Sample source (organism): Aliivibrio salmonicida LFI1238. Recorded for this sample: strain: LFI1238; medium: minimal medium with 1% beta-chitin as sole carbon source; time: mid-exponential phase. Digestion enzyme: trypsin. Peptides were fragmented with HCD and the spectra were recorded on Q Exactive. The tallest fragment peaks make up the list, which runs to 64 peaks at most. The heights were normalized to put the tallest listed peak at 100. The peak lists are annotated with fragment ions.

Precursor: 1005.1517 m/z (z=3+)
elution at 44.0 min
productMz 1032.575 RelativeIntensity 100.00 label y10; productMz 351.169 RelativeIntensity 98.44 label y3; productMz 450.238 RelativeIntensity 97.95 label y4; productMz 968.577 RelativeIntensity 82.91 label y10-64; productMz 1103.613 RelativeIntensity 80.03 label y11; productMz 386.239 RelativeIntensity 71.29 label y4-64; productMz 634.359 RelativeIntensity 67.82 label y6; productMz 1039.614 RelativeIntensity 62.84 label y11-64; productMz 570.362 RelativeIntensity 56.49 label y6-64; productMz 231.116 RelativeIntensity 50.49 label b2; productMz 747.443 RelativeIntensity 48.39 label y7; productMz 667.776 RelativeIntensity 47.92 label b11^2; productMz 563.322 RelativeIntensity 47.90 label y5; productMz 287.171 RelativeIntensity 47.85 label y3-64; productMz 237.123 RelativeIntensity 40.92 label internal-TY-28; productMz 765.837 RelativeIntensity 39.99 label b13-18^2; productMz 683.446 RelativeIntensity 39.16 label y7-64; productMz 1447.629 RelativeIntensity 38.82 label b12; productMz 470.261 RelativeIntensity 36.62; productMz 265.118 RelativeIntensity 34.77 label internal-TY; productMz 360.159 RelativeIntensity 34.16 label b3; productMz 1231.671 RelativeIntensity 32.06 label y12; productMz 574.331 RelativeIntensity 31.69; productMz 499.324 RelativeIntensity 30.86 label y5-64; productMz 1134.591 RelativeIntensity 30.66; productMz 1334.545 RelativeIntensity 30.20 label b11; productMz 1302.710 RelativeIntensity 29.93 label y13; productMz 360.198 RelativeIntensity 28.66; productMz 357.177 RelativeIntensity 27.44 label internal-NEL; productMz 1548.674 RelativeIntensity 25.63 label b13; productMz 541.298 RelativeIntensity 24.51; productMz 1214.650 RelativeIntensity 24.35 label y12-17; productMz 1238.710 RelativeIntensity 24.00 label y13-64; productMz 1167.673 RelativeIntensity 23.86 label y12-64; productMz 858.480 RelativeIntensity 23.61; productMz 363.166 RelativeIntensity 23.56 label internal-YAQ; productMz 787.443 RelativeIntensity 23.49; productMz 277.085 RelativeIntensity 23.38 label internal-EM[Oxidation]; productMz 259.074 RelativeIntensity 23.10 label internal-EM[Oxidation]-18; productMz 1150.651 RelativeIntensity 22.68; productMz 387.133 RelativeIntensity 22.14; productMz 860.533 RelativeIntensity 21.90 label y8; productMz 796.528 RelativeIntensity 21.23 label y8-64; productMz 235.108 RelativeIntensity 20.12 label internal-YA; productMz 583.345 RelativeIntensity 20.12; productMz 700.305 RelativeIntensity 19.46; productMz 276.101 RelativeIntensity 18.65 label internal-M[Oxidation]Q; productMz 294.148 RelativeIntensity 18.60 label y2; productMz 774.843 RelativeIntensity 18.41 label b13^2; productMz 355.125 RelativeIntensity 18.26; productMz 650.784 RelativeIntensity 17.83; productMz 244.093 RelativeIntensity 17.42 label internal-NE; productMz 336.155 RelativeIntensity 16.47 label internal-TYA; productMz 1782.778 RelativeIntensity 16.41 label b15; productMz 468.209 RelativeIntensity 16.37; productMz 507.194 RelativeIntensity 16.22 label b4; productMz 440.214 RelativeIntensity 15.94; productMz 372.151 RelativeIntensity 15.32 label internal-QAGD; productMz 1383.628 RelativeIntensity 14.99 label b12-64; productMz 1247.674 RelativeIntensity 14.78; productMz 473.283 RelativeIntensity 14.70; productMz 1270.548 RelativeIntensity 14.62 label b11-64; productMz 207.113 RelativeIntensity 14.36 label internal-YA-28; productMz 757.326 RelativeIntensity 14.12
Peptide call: MVEM[Oxidation]QANDRNELTYAQAGDIIAIVGM[Oxidation]K (0.99)
Theoretical neutral mass: 3012.4355 Da | Precursor error: -0.7 ppm | Intensity explained: 82% | Bonds covered: 17 of 26 | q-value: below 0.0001 | Protein: Elongation factor G (fusA, B6ENH1) | Observed mass: 3012.433 Da | Order taken from the database: M1-V2, Q5-E11, G18-D19, M26-K27